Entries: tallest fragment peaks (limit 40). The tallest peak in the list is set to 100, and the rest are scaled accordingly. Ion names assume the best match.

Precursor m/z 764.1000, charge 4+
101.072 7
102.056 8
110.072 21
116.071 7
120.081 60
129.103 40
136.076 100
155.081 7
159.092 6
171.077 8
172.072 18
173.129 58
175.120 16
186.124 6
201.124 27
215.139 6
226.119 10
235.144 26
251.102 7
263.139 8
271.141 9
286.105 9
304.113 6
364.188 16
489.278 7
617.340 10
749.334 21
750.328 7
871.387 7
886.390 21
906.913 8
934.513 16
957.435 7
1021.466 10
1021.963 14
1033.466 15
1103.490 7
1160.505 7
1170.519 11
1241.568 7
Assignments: y1 = 175.12; y7 = 749.33; y8 = 886.39; y9 = 1033.47; y10 = 1170.52; y15^2 = 871.39; y16^2 = 906.91; y17^2 = 957.44; y19^2 = 1021.47; y21^2 = 1160.51; b2 = 201.12; b3 = 364.19; b12 = 1241.57; a2 = 173.13; int. YV-CO = 235.14; int. YV = 263.14; immonium E = 102.06; immonium H = 110.07; immonium F = 120.08; immonium Y = 136.08; y19^2 iso1 = 1021.96
Match: SIYVGN[Deamidated]VDYGATAEELEAHFHGC[Carbamidomethyl]GSVNR (low); or SIYVGNVDYGATAEELEAHFHGC[Carbamidomethyl]GSVNR as its M+1 isotope (very low)
The 1 Da shift has two readings: isotope or deamidation.
Protein match: Polyadenylate-binding protein 2 (PABPN1, Q86U42) | Protein's organism: Homo sapiens | Precursor neutral mass: 3052.371 Da

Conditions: Sample from Homo sapiens. The sample: material: peripheral blood mononuclear cells; treatment: inflammatory stimulation; extract: nuclear proteins; method: Q Exactive LC-MS/MS. The proteins underwent trypsin digestion. Method used for fragmentation: HCD.